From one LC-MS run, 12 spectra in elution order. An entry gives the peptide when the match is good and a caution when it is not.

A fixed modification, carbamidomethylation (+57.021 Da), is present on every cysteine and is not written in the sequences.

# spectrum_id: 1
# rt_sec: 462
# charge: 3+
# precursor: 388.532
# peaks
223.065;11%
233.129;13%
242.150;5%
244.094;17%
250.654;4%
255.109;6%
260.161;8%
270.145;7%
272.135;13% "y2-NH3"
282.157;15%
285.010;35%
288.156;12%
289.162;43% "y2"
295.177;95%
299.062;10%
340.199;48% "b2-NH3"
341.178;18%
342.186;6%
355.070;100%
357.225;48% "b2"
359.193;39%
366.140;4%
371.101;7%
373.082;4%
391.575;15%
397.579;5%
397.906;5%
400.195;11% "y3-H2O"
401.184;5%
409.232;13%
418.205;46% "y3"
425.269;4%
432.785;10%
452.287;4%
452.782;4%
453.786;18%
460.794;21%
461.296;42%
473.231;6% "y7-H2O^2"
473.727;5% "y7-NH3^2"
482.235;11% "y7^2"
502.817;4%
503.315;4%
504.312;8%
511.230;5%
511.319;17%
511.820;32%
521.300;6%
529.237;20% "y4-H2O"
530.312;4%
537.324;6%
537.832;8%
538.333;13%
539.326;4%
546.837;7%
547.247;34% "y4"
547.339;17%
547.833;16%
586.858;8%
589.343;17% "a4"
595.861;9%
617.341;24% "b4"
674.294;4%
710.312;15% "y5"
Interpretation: K(lac)RPYEENR, moderate, 75%

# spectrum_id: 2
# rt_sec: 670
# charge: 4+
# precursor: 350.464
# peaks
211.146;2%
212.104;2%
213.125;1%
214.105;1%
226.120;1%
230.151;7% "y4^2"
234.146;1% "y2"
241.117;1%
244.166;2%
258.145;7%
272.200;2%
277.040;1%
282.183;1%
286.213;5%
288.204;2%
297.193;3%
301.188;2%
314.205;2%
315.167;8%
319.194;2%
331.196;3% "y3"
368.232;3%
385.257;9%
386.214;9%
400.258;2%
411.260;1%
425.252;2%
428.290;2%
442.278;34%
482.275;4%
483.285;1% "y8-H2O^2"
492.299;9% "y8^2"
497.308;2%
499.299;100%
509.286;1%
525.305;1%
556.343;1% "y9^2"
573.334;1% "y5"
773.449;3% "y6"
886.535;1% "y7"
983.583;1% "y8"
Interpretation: SSLKPIK(lac)NKPSK, weak, 40%

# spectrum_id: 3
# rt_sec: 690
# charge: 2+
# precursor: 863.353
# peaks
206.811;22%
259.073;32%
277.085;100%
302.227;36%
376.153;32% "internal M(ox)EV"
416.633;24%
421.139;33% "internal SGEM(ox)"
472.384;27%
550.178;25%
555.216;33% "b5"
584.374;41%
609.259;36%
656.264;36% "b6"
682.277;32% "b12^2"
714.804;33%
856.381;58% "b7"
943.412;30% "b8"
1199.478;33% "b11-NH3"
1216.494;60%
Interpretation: DSSQHTK(lac)SSGEM(ox)EVD isolated at M+1, weak, 40%

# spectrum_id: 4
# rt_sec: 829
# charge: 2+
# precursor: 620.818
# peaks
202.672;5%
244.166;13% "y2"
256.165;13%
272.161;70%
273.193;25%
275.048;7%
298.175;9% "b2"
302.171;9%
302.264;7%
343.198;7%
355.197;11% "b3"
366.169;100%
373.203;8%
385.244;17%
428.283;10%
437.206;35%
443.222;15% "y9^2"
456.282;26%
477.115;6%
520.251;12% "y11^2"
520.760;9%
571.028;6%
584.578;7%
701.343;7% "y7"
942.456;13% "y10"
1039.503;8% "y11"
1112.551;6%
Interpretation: K(lac)PGPSGPSESPK isolated at M+1, weak, 40%

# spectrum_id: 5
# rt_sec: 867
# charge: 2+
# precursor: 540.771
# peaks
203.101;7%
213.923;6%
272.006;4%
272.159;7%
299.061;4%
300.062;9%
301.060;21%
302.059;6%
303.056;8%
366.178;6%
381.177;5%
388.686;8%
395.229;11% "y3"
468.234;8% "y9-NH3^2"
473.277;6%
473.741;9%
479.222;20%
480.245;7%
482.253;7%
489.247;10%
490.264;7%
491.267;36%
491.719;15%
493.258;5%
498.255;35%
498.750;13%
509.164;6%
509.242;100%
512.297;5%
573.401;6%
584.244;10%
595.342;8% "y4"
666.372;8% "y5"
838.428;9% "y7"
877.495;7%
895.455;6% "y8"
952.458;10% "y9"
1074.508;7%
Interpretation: AGGGGDAK(lac)TFK, weak, 40%

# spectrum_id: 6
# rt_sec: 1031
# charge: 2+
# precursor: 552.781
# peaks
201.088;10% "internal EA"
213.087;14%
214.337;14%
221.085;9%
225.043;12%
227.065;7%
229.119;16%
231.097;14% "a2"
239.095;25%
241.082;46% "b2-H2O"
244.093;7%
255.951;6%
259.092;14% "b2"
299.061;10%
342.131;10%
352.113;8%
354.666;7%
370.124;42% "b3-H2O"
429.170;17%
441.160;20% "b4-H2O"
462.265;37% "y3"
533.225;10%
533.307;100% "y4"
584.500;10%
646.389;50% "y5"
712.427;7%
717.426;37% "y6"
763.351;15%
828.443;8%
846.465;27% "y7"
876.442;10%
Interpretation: EEEALASK(lac)R, moderate, 75%

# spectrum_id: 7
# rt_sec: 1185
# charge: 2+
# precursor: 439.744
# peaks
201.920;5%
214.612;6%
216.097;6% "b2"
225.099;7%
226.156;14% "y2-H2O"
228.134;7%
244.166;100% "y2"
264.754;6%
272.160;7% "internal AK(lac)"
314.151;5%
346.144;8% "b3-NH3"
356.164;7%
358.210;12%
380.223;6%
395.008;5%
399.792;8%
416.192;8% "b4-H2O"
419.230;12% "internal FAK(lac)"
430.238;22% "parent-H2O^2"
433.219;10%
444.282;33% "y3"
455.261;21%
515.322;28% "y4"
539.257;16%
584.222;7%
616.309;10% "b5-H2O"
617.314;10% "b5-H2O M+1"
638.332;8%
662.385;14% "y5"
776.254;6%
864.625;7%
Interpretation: QSFAK(lac)PK isolated at M+1, strong, 90%
Calculated mass: 876.4705 Da; Order taken from the database: Q1-S2, P6-K7

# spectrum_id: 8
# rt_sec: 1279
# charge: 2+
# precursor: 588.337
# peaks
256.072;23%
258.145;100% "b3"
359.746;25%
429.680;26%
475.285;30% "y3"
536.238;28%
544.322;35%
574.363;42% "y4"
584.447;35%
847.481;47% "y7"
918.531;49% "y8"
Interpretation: SAVASSVVK(lac)QK, weak, 40%

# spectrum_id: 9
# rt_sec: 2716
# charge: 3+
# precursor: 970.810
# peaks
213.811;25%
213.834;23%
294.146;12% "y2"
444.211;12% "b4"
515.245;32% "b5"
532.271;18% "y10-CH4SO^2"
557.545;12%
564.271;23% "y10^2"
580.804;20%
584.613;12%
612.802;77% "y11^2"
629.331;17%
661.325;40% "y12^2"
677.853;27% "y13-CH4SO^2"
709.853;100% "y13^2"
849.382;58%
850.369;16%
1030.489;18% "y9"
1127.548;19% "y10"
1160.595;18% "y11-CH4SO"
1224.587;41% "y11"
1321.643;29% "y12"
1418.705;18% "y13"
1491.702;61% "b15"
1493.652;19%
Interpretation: GADK(lac)AKPPPGGGEQEPPPPPAPQDVEM(ox)K isolated at M+1, weak, 40%

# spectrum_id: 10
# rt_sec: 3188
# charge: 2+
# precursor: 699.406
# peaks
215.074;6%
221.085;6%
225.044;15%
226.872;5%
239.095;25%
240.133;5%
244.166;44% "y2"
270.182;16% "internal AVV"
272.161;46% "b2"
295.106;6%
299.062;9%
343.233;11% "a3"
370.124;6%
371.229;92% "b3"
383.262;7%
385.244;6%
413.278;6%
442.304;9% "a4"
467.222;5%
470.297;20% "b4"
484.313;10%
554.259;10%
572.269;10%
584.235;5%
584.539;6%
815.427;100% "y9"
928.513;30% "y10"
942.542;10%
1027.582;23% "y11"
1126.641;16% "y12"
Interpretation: K(lac)AVVLPGGTATSPK, weak, 40%

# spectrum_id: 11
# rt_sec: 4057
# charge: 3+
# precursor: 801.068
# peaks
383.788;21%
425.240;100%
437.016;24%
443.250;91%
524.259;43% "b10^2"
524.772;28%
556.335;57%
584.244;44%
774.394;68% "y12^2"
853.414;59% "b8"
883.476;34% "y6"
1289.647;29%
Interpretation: GGRPNEIEPPPPEM(ox)PPWQK(lac)R isolated at M+1, weak, 40%

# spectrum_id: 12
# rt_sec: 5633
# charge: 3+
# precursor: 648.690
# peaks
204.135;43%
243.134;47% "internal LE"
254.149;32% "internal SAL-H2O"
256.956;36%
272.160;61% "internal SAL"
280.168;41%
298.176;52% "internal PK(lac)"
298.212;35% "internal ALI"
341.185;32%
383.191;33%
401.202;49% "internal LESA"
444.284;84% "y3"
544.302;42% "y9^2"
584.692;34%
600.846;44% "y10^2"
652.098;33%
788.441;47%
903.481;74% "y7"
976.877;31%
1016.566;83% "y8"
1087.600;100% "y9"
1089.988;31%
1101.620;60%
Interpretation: ETLESALIALDSEKPK(lac)K, very weak, 35%

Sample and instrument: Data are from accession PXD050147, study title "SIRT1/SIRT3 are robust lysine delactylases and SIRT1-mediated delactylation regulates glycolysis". In terms of species, the sample is from Homo sapiens. Sample details: strain: HepG2; material: cells; health: hepatoblastoma; genotype: wild type; extract: lysine lactylation peptide enrichment (pan anti-Kla). Proteins were digested with trypsin. Fragment spectra were generated by HCD and measured on Q Exactive HF.